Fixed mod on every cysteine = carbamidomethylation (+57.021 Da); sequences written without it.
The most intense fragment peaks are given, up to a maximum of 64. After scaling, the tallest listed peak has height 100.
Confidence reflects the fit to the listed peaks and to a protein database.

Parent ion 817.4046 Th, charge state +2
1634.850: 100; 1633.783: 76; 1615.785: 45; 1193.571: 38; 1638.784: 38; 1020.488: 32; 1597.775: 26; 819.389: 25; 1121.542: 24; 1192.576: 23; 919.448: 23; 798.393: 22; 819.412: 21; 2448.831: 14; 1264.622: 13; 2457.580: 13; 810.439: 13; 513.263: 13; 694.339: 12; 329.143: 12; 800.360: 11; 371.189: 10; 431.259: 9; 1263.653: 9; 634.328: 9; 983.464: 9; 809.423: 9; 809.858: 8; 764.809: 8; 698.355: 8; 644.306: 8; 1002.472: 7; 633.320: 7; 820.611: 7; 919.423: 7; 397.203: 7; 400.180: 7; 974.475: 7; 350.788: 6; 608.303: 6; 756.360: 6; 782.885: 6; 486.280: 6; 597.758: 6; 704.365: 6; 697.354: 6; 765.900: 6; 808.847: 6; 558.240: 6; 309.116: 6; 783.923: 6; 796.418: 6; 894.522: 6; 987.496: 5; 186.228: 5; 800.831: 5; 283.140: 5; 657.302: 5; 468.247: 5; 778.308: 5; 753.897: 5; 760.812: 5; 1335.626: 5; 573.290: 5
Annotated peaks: 329.143: internal DAAA, 371.189: b4, 400.180: internal DGNI, 431.259: y4, 513.263: b6, 633.320: y6, 694.339: y15-18(2+), 697.354: b8-18, 704.365: y7, 798.393: b9-18, 919.448: y9, 983.464: b11-18, 1002.472: y10-18, 1020.488: y10, 1121.542: y11, 1192.576: y12
Best hit: IDAAAATTTNASDGNIK
Confidence: 99%
Formula: C66H112N20O28
Calculated mass: 1632.7955 Da
Precursor mass error: -0.5 ppm
Intensity explained: 25%
Cleavages seen: 8 of 16
Protein match: Protein FAM13B (Fam13b, Q8K2H3)
Species: Mus musculus
Measured neutral mass: 1632.795 Da
Stretches of unproven order: I1-A4, T9-N10, S12-D13, G14-K17

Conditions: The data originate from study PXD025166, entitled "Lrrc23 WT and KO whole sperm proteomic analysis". The sample is from Mus musculus. Recorded for this sample: material: sperm; genotype: wild type; extract: urea lysate, trypsin digest. Cleaved with trypsin. Run on timsTOF Pro.